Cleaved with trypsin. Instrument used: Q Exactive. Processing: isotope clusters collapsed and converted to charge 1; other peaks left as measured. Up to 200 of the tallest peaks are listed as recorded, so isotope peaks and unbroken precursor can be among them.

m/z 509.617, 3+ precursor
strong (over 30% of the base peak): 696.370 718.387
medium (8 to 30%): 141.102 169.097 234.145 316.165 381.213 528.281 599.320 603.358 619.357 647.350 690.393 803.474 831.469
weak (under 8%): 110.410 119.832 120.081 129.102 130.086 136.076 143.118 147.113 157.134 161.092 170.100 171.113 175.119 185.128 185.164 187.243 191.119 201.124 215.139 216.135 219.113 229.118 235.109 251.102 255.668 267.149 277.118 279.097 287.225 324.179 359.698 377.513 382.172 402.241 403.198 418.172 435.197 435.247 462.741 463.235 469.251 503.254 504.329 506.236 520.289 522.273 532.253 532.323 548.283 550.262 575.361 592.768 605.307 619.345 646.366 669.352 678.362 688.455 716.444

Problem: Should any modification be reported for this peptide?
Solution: No modifications to list.

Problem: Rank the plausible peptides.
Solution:
#1 DYRLVAIPAFFSK: 0.99

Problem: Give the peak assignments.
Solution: [(696.370, "y6"), (718.387, "b6"), (316.165, "PAF internal"), (690.393, "a6"), (599.320, "y5"), (169.097, "PA internal"), (647.350, "b5"), (528.281, "y4"), (831.469, "b7"), (381.213, "y3"), (803.474, "a7"), (141.102, "PA-CO internal"), (619.357, "a5"), (234.145, "y2"), (120.081, "Imm-F"), (129.102, "y1-H2O"), (548.283, "b4"), (463.235, "PAFF internal"), (147.113, "y1"), (130.086, "y1-NH3"), (435.197, "b3"), (216.135, "y2-H2O"), (136.076, "Imm-Y"), (532.323, "YRLV internal"), (219.113, "AF internal"), (550.262, "PAFFS internal"), (157.134, "AI-CO internal"), (359.698, "b6^2+"), (251.102, "a2"), (418.172, "b3-NH3"), (678.362, "y6-H2O"), (520.289, "a4"), (143.118, "VA-CO internal"), (191.119, "AF-CO internal"), (185.128, "AI internal"), (235.109, "FS internal"), (171.113, "VA internal"), (279.097, "b2"), (324.179, "b5^2+"), (170.100, "PA internal isotope")]

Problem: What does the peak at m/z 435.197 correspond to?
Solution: For m/z 435.197, the assignment is b3: the first 3 residues (DYR), charge 1+.